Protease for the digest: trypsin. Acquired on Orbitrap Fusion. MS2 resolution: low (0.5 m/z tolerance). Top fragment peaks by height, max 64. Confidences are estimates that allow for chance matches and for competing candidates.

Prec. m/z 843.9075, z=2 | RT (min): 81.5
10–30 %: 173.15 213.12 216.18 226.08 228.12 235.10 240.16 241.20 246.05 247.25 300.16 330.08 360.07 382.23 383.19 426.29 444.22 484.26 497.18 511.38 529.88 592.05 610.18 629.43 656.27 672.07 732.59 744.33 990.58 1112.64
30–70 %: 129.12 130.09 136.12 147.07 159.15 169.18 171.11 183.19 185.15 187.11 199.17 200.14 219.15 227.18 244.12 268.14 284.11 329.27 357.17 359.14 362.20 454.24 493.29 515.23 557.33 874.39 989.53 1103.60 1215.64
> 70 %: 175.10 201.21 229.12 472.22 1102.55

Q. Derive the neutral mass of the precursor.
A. It comes to 1685.800 Da, via (m/z − 1.00728) × 2.

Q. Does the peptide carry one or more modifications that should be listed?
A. No modification to report.

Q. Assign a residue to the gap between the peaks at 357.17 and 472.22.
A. Subtraction gives 115.05, which matches the residue mass of aspartate (D) (115.03).

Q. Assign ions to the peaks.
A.
m/z 229.12: b2
m/z 472.22: b5
m/z 1102.55: y9
m/z 201.21: a2
m/z 129.12: y1-H2O
m/z 989.53: y8
m/z 136.12: imm. Y
m/z 357.17: b4
m/z 874.39: y7
m/z 557.33: a6
m/z 1215.64: y10
m/z 454.24: b5-H2O
m/z 493.29: y4
m/z 362.20: y3
m/z 147.07: y1
m/z 1103.60: y9 isotope
m/z 444.22: a5
m/z 990.58: y8 isotope
m/z 300.16: b3
m/z 656.27: y5

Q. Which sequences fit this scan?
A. LDAGDIIDSMYMSKK (99%)

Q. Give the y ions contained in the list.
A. y1, y3, y4, y5, y7, y8, y9 and y10.

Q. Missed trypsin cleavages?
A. 1, located after K14.

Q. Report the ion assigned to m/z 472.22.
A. m/z 472.22 is assigned as b5, that is, the first 5 residues (LDAGD), charge 1+.